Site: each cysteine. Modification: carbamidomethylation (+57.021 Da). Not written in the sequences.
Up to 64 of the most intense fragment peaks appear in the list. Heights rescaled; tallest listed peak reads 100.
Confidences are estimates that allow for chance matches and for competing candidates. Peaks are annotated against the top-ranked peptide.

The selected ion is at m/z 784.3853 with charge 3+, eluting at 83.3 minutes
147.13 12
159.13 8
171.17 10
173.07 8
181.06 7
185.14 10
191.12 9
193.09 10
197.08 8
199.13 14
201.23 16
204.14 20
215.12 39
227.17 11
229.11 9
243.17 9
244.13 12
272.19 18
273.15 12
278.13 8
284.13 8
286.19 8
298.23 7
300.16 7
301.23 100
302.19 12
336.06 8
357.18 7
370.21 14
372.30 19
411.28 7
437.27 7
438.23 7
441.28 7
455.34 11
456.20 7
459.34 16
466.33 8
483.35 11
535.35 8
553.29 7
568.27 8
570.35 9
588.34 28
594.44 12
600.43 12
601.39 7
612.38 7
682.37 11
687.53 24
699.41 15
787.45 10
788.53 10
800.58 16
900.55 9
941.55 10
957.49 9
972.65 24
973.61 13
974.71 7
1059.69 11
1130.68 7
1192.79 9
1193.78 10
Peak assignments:
ion	m/z
y1	147.13
y2	204.14
y3	301.23
y4	372.30
y5	459.34
y6	588.34
y7	687.53
y8	800.58
y10	972.65
y11^2+	568.27
y12	1192.79
b2	243.17
b6	612.38
b9	941.55
y3-17	284.13
y6-18	570.35
b6-18	594.44
a2	215.12
y10 isotope	973.61
Interpretation: EIPTNGLSEFAGYGDLVESAPGK (near certain, 99%)
Modifications: none; Molecular formula: C104H159N25O37; Calculated monoisotopic mass: 2350.1329 Da; Precursor mass error: +0.5 ppm; Explained intensity: 47%; Measured neutral mass: 2350.134 Da; Cleavage: one end was not made by the enzyme; Order not shown by the fragments: E1-I2, P3-G6, L7-E9, F10-A11, G14-D15

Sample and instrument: Proteolytic enzyme: trypsin. Fragmentation | HCD. Fragments were measured at unit resolution, so match them within 0.5 m/z.